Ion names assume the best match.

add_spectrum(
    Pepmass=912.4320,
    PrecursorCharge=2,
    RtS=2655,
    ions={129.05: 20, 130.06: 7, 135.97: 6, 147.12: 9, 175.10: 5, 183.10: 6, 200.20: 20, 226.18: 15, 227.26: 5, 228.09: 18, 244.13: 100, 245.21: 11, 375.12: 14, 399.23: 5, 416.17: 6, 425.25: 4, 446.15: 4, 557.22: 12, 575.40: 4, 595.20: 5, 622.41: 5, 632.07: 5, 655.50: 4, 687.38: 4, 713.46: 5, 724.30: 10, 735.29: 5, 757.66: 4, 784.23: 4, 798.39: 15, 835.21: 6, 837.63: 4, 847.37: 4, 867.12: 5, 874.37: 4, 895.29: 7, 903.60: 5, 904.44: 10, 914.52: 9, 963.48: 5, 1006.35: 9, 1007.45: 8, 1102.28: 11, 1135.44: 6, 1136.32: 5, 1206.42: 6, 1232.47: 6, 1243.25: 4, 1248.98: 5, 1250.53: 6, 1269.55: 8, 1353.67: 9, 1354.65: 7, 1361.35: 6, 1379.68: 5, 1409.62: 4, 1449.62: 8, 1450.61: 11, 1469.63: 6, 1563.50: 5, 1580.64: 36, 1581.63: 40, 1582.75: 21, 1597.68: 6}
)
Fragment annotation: y1 at 147.12, y2 at 244.13, y4 at 416.17, y6 at 687.38, y8 at 963.48, y13 at 1449.62, b2 at 228.09, b3 at 375.12, b4 at 446.15, b14 at 1580.64, y1-H2O at 129.05, y2-H2O at 226.18, y4-NH3 at 399.23, y11-NH3 at 1232.47, b5-H2O at 557.22, b13-H2O++ at 724.30, a2 at 200.20, precursor-H2O++ at 903.60, imm Y at 135.97, b14 isotope at 1581.63
Call: NLFAEGNDLYRDGDPK [99%]
Modified residues: none; Formula: C79H118N22O28; Bonds covered: 8 of 15; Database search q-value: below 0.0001; Protein: MGC80522 protein (zc3h7b.L, Q6DCZ5); Measured neutral mass: 1822.849 Da; Order taken from the database: N1-L2, E5-D8, L9-Y10, R11-D12, G13-D14

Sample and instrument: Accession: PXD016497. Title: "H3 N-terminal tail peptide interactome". The sample analysed here came from Xenopus laevis. Recorded for this sample: material: egg extract; extract: biotinylated H3.3 N-terminal tail peptide pull-down, streptavidin beads. Protease: trypsin. Instrument = Orbitrap Fusion; fragmentation = HCD. Low-resolution MS/MS; allow 0.5 m/z on fragment masses.